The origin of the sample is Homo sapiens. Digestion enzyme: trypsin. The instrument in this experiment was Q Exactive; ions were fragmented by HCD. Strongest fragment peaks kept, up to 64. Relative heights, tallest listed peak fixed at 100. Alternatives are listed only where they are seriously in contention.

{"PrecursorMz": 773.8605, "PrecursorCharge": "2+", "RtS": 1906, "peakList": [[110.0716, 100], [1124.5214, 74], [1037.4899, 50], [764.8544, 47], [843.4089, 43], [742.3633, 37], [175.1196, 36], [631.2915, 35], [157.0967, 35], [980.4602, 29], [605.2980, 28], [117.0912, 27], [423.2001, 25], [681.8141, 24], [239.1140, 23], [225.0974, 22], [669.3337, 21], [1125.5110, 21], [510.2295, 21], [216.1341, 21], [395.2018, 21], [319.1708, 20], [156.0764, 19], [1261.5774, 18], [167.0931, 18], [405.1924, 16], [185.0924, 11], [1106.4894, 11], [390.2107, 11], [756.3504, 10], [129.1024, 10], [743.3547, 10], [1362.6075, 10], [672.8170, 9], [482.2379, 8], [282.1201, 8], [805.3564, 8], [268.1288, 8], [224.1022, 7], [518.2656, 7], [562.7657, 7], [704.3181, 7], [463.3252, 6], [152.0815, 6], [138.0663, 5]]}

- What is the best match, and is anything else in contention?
  SPTHSGHTHSQAGSR
Assignment confidence: 0.99

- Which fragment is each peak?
  * 110.07 = immonium H
* 1124.52 = y11
* 1037.49 = y10
* 764.85 = p-H2O++
* 843.41 = y8
* 742.36 = y7
* 175.12 = y1
* 631.29 = y12++
* 157.10 = a2
* 980.46 = y9
* 605.30 = y6
* 423.20 = b4
* 681.81 = y13++
* 239.11 = internal TH
* 225.10 = internal HS
* 510.23 = b5
* 395.20 = a4
* 319.17 = y3
* 1261.58 = y12
* 405.19 = b4-H2O
* 185.09 = b2
* 1106.49 = y11-H2O
* 390.21 = y4
* 1362.61 = y13
* 672.82 = y13-H2O++
* 482.24 = a5
* 282.12 = internal HSG
* 805.36 = b8
* 268.13 = b3-H2O
* 518.27 = y5
* 562.77 = y11++
* 704.32 = b7

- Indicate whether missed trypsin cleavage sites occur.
  Zero.